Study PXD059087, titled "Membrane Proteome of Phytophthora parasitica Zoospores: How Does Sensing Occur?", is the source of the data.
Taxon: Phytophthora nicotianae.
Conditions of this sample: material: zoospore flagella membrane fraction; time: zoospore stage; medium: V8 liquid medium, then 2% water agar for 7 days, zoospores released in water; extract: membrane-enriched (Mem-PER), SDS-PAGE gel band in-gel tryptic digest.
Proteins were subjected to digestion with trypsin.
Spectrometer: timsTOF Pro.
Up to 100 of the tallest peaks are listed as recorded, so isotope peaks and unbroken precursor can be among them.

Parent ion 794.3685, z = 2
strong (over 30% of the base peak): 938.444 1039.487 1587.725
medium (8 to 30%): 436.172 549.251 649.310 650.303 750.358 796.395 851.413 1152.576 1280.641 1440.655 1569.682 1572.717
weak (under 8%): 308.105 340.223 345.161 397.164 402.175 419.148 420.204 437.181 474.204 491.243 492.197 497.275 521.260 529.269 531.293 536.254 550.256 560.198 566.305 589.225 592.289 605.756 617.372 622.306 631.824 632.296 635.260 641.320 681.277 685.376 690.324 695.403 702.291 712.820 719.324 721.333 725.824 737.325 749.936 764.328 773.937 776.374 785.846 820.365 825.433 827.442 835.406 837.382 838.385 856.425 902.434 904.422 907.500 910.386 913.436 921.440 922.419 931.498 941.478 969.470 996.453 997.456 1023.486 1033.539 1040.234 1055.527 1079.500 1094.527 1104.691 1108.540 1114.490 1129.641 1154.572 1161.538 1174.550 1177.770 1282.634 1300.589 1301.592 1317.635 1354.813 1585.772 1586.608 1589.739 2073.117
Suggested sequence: FC(+57.02)QLTSTTGTAC(+57.02)AR(+14.02)
Match confidence: 0.90
Modified residues: carbamidomethylation on C2, carbamidomethylation on C12 and methylation on R14 | Formula: C64H106N20O23S2 | Calculated mass: 1586.7181 Da | Precursor mass error: +2.7 ppm | Matched intensity: 67% | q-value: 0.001
Identified fragments: 308.105 = b2, 419.148 = b3-17, 420.204 = y3, 436.172 = b3, 474.204 = y4-17, 491.243 = y4, 521.260 = a4, 549.251 = b4, 550.256 = b4 13C, 592.289 = y5, 622.306 = a5, 631.824 = y12-18^2, 632.296 = b5-18, 649.310 = y6, 650.303 = b5, 719.324 = b6-18, 737.325 = b6, 750.358 = y7, 785.846 = precursor-17^2, 820.365 = b7-18, 851.413 = y8, 922.419 = b8-17, 938.444 = y9, 996.453 = b9, 997.456 = b9 13C, 1039.487 = y10, 1079.500 = b10-18, 1152.576 = y11, 1280.641 = y12, 1440.655 = y13, 1587.725 = precursor